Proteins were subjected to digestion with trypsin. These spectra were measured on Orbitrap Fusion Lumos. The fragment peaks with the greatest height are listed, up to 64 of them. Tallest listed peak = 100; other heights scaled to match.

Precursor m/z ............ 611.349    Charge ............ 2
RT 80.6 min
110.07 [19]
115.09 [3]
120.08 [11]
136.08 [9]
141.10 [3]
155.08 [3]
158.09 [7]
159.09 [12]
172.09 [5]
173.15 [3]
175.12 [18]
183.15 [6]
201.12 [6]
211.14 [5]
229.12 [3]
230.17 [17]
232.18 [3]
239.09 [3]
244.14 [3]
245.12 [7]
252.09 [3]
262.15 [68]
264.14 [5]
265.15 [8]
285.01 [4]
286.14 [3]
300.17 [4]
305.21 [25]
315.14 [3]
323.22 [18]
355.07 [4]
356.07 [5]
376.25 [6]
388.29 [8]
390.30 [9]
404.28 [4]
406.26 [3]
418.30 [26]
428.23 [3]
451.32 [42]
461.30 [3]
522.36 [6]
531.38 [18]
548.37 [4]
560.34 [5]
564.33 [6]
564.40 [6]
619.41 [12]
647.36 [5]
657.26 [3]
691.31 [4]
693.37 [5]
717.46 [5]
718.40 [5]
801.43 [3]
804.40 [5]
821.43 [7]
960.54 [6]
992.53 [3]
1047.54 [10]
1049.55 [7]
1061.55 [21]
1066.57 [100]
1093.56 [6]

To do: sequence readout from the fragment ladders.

The 2+ precursor ion, m/z 611.349, has neutral mass 1220.683 Da.

y series, read from the C-terminus, starting from water plus a proton (19.018):
y1 175.12: +156.10 = R
y2 262.15: +87.03 = S
y 691.31: +429.16 = a gap of unknown composition
y 804.40: +113.09 = L/I
Subtract the last y ion from the whole peptide (MH+): 417.29 = L/I with the terminal +304.21

The b series is read from the N-terminus and starts from a proton (1.007):
b1 418.30: +417.29 = L/I with the terminal +304.21
b2 531.38: +113.08 = L/I
b3 717.46: +186.08 = W
b5 960.54: +243.08 = a gap (could be D + Q, or E + N, in either order)
Interval from the last b ion to the full peptide (MH+ less H2O): 243.14 = a gap (could be R + S, in either order)

Together the steps give [TMTpro]-LLW(243.08 Da)SR, with each open stretch written as its mass. Any L could be I.

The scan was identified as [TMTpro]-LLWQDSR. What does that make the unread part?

Gap 243.08 -> QD (243.086)
The whole peptide comes to 1220.684 Da, against 1220.683 measured.

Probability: 98%
Annotation: 158.09 -> y1-NH3, 159.09 -> immonium W, 175.12 -> y1, 244.14 -> y2-H2O, 245.12 -> y2-NH3, 262.15 -> y2, 305.21 -> cleaved tag, 390.30 -> a1, 418.30 -> b1, 428.23 -> int(LWQ), 531.38 -> b2, 691.31 -> y5, 717.46 -> b3, 804.40 -> y6, 960.54 -> b5